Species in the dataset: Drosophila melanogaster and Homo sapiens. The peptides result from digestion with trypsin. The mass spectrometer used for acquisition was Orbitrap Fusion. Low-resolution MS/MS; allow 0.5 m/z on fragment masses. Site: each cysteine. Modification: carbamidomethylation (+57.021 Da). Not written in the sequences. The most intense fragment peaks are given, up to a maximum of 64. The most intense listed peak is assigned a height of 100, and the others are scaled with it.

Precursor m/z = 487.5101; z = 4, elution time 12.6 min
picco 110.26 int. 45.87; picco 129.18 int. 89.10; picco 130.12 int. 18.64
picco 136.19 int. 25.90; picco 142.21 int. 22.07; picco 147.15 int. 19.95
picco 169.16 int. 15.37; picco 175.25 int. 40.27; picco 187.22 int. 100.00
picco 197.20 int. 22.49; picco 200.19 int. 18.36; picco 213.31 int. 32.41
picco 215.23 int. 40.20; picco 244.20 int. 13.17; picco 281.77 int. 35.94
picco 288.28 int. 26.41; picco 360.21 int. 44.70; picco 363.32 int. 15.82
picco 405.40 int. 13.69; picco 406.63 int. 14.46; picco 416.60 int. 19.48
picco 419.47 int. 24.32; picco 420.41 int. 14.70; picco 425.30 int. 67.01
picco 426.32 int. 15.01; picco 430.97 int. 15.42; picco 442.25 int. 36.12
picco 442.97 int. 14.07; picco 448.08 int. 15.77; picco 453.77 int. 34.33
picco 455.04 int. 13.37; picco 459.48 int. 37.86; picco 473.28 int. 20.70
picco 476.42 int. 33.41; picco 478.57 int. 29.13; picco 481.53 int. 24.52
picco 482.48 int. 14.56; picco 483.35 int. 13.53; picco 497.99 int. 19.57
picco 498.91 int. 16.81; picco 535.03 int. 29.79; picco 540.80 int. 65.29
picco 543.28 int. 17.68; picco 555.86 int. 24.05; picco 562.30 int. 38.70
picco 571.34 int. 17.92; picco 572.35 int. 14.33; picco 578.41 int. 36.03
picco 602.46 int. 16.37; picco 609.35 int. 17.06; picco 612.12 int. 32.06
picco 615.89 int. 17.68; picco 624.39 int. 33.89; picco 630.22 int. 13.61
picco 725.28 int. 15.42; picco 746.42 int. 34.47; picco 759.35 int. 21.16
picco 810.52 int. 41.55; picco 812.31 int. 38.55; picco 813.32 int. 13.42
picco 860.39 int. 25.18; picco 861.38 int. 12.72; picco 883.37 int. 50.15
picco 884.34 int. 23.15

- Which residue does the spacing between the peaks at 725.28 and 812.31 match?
  A residue mass of 87.03, that of serine (S), matches the observed gap of 87.03.

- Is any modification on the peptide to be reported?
  No, none to report.

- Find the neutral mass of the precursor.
  Subtract 1.00728 from the m/z and multiply the result by 4: 1946.011 Da.

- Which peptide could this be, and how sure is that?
    LTIKDEHNIASYHHIR 0.99

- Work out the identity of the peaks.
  {"immonium H": 110.26, "immonium Y": 136.19, "y1": 175.25, "a2": 187.22, "b2-18": 197.20, "y3(2+)": 213.31, "b2": 215.23, "y4(2+)": 281.77, "y2": 288.28, "y5(2+)": 363.32, "b7(2+)": 419.47, "y3": 425.30, "y3+i": 426.32, "y7(2+)": 442.25, "b8(2+)": 476.42, "y13(3+)": 540.80, "y9(2+)": 555.86, "y4": 562.30, "b5": 571.34, "y14(3+)": 578.41, "b11(2+) or y15(3+)": 612.12, "y10(2+)": 624.39, "y5": 725.28, "y12(2+)": 746.42, "y13(2+)": 810.52, "y6": 812.31, "y6+i": 813.32, "y7": 883.37, "y7+i": 884.34}

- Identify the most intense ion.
  The ion a2 accounts for m/z 187.22: the first 2 residues (LT), charge 1+, minus CO.

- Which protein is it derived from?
  RNA helicase (Mtr4, Q9Y134, Drosophila melanogaster), residues 631 to 646.

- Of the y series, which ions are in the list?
  y1, y2, y3, y4, y5, y6, y7, y9, y10, y12, y13 and y14.

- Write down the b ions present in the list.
  b2, b5, b7 and b8.